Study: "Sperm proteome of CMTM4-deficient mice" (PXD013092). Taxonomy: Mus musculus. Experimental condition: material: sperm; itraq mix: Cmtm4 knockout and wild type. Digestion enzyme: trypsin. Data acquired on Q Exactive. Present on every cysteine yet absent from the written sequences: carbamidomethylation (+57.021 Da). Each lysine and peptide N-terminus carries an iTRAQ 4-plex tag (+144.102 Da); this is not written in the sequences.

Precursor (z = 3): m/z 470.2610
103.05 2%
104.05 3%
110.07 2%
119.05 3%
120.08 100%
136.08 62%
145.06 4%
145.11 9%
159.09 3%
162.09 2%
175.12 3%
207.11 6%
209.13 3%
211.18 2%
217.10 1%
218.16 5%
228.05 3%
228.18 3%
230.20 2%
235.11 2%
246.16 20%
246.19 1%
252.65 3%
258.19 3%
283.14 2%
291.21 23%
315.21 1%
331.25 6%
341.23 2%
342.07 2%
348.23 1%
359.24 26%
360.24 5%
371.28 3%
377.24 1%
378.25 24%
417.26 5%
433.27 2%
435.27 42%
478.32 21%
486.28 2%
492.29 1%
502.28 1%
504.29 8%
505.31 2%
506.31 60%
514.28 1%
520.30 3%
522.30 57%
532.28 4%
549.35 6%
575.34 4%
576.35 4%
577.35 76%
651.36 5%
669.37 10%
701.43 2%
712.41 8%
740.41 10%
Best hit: TIFAYFSGSK
Confidence in the match: secure, 99%
Next best: none
Monoisotopic mass: 1407.7642 Da
Precursor mass error: -2.1 ppm
Bond coverage: 9 of 9
From protein: Thioredoxin domain-containing protein 17 (Txndc17, Q9CQM5)
Location: 26-35
Measured neutral mass: 1407.761 Da
Order taken from the database: none
Assigned peaks:
120.08,imm(F)
136.08,imm(Y)
145.06,internal-SG
145.11,tag ion
207.11,internal-AY-CO
209.13,y_3-H2O²⁺
218.16,a_1
235.11,internal-AY
246.16,b_1
252.65,y_4-H2O²⁺
291.21,y_1
331.25,a_2
341.23,b_2-H2O
359.24,b_2
360.24,y_2-H2O
378.25,y_2
417.26,y_3-H2O
435.27,y_3
478.32,a_3
504.29,y_4-H2O
506.31,b_3
522.30,y_4
549.35,a_4
577.35,b_4
651.36,y_5-H2O
669.37,y_5
712.41,a_5
740.41,b_5